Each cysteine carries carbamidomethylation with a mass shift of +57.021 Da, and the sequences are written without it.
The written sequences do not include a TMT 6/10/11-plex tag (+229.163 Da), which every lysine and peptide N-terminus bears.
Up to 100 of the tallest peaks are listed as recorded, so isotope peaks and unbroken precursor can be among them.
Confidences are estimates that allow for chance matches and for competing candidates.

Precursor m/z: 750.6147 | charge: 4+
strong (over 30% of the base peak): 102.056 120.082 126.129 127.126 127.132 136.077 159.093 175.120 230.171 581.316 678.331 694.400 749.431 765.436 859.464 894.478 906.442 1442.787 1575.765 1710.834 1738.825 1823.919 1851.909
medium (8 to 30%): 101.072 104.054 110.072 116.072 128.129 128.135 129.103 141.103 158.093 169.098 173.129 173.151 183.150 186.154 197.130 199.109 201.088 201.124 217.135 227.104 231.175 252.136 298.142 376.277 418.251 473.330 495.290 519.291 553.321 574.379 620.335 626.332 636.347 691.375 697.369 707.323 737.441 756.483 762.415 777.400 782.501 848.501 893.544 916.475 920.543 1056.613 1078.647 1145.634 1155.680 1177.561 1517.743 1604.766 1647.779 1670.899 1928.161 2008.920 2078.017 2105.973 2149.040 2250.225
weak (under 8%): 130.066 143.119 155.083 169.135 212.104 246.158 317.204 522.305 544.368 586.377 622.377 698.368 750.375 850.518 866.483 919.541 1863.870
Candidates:
1. STYIAEPPFFQDFSMQPAATSASVR with a sodium ion in place of a proton (+21.982 Da) (unlocalised) | 90%
Protein match: Aconitate hydratase (acnA, Q0K8F1)
Neutral mass: 2998.430 Da
Fragment annotation: 101.072 = Imm-Q, 102.056 = Imm-E, 104.054 = Imm-M, 120.082 = Imm-F, 126.129 = reporter ion, 127.126 = reporter ion, 127.132 = reporter ion, 128.129 = reporter ion, 128.135 = reporter ion, 136.077 = Imm-Y, 158.093 = y1-NH3, 175.120 = y1, 230.171 = cleaved tag, 231.175 = cleaved tag 13C, 298.142 = AEP internal, 317.204 = b1, 418.251 = b2, 519.291 = y5, 553.321 = a3, 581.316 = b3, 620.335 = y6, 691.375 = y7, 694.400 = b4, 737.441 = a5, 762.415 = y8, 765.436 = b5, 859.464 = y9, 866.483 = a6, 894.478 = b6, 1647.779 = b12, 1863.870 = b14-H2O, 2008.920 = y18, 2105.973 = y19

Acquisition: Species of origin: Cupriavidus necator H16. Digestion enzyme: trypsin. Spectra from Q Exactive. Where isotope peaks gave a fragment's charge, it was converted to its singly charged m/z.